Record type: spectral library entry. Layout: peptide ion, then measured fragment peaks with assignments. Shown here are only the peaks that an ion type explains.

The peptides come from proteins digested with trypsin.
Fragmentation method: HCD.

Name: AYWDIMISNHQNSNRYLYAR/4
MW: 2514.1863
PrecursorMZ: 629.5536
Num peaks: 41
159.0914 46 immonium W
175.1185 12 y1
201.1229 17 int(IS)
207.1124 72 a2
217.1366 8 int(IM-CO)
229.1174 9 int(DI)
235.1072 22 b2
245.1317 4 int(IM)
302.1130 20 int(WD)
360.1588 3 int(DIM)
415.1972 6 int(WDI)
536.2123 5 b4
541.5956 5 y13+++
571.0273 13 y18++++
571.2777 16 y18++++ 13C
578.7943 3 y9++
579.2933 9 y14+++
611.7932 6 y19++++
612.0452 8 y19++++ 13C
622.9697 21 y15+++
625.2985 3 prec-NH3++++
642.8246 5 y10++
649.2957 2 b5
660.6664 14 y16+++
685.3688 3 y5
699.0071 27 y17+++
711.3495 5 y11++
711.8539 5 y11++ 13C
761.0345 100 y18+++
768.3752 7 y12++
803.3749 4 y13-NH3++
811.8915 31 y13++
815.3881 4 y19+++
859.9241 3 y14-NH3++
868.4320 19 y14++
933.9520 21 y15++
990.4921 6 y16++
990.9953 8 y16++ 13C
1048.0022 5 y17++
1139.5662 3 y9-NH3
1267.6095 3 y10-NH3
Match confidence: secure, 99%

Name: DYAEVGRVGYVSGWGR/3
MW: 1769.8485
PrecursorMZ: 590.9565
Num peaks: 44
158.0925 3 y1-NH3
159.0918 8 immonium W
173.0923 3 int(AE-CO)
175.1193 4 y1
201.0872 7 int(AE)
215.1143 3 y2-NH3
232.1406 2 y2
244.1080 1 int(GW)
251.1028 76 a2
279.0977 27 b2
281.6401 1 y5++
313.1971 2 int(VGR)
320.1605 1 int(VGY)
331.1399 1 int(SGW)
331.1747 1 y6++
350.1348 11 b3
396.1888 2 b7++
401.1929 1 y3-NH3
418.2200 2 y3
442.2413 1 int(EVGR)
451.1830 2 a4
474.2331 2 b9++
475.2416 7 y4
479.1776 6 b4
555.7647 3 b10++
562.2731 20 y5
568.8001 2 y10++
578.2461 2 b5
584.9534 2 prec-H2O+++
597.3126 37 y11++
605.2996 1 b11++
646.8467 42 y12++
661.3425 7 y6
702.3614 4 y13-H2O++
711.3680 48 y13++
737.8825 3 y14-H2O++
746.8865 100 y14++
791.3703 1 b7
824.4049 3 y7
881.4255 8 y8
947.4612 4 b9
980.4938 5 y9
1110.5161 5 b10
1176.5887 2 y11-NH3
Match confidence: secure, 99%